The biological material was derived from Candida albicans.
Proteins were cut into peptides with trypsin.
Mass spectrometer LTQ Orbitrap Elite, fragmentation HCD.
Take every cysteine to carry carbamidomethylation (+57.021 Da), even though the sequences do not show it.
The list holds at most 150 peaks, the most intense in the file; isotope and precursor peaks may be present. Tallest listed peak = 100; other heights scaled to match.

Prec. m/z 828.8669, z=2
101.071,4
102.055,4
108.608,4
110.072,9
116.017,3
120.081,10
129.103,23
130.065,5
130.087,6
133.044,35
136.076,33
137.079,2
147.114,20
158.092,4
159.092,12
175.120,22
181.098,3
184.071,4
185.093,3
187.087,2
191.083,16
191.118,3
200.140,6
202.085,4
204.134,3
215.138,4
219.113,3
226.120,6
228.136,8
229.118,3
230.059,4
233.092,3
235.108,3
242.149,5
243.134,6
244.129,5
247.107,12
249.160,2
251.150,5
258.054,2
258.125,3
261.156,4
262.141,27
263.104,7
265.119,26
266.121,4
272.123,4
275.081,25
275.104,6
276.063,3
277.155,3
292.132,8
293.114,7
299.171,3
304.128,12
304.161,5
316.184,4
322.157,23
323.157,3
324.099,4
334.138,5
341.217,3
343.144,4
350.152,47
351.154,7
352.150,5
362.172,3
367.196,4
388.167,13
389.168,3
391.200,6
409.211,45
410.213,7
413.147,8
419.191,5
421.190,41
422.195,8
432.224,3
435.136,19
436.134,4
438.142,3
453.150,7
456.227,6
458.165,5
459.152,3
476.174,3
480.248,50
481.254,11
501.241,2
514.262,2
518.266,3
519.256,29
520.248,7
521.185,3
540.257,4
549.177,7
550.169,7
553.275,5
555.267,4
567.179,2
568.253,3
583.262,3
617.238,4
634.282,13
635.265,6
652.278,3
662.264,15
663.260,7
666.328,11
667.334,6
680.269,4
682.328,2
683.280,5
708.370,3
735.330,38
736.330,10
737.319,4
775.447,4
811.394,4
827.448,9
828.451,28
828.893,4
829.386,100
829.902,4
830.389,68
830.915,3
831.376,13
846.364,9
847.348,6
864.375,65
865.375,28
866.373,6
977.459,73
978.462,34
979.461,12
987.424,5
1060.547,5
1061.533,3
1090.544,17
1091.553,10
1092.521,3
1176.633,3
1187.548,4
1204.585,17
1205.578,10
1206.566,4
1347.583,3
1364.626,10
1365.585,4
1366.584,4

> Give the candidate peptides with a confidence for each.
1) EYCNLLETDSQER, confident, 99%

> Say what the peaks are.
* 101.071 = imm(Q)
* 102.055 = a1
* 133.044 = imm(C(cam))
* 136.076 = imm(Y)
* 137.079 = imm(Y) 13C
* 158.092 = y1-NH3
* 175.120 = y1
* 265.119 = a2
* 266.121 = a2 13C
* 275.104 = b2-H2O
* 293.114 = b2
* 304.161 = y2
* 388.167 = CNL internal
* 389.168 = CNL internal 13C
* 432.224 = y3
* 435.136 = b3-H2O
* 453.150 = b3
* 501.241 = y4-H2O
* 519.256 = y4
* 549.177 = b4-H2O
* 550.169 = b4-NH3
* 634.282 = y5
* 652.278 = a5
* 662.264 = b5-H2O
* 680.269 = b5
* 735.330 = y6
* 736.330 = y6 13C
* 846.364 = y7-H2O
* 847.348 = y7-NH3
* 864.375 = y7
* 865.375 = y7 13C
* 866.373 = y7 13C2
* 977.459 = y8
* 978.462 = y8 13C
* 979.461 = y8 13C2
* 1090.544 = y9
* 1091.553 = y9 13C
* 1187.548 = y10-NH3
* 1204.585 = y10
* 1205.578 = y10 13C
* 1347.583 = y11-NH3
* 1364.626 = y11

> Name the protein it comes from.
Mitochondrial 15S rRNA processing factor CCM1 (PPR4, A0A1D8PN34), residues 292 to 304.